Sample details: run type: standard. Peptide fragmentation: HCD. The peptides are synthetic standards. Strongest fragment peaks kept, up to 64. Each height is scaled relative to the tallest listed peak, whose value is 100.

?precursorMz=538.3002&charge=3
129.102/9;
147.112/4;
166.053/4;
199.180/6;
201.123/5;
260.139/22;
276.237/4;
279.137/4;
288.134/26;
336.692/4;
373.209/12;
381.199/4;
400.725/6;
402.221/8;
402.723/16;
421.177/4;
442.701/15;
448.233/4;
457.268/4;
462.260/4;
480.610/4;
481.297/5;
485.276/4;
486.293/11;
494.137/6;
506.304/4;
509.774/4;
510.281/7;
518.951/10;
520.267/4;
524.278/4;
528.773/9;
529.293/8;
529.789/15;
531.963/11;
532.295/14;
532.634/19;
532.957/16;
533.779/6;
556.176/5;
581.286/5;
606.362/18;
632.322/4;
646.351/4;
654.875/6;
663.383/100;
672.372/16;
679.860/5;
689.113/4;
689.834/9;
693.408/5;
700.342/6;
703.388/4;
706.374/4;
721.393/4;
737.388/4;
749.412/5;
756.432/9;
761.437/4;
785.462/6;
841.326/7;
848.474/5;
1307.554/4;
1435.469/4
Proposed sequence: TWNGQKLLWLPEK
Probability: 0.99
Modifications: none
Formula: C77H117N19O19
Mass error: +0.9 ppm
Matched intensity: 47%
Bonds covered: 7 of 12
Observed mass: 1611.879 Da
Order not fixed by the main ion series: T1-W2, G4-L7, P11-E12
What each peak is: y11^2+ = 663.383; b2 = 288.134; a2 = 260.139; precursor-H2O^3+ isotope = 532.634; y10^2+ = 606.362; y5 = 672.372; precursor-H2O^3+ = 532.295; y3 = 373.209; y4 = 486.293; y1-H2O = 129.102; y11-NH3^2+ = 654.875; y6 = 785.462; y1 = 147.112; b8-H2O^2+ = 462.260; y5^2+ = 336.692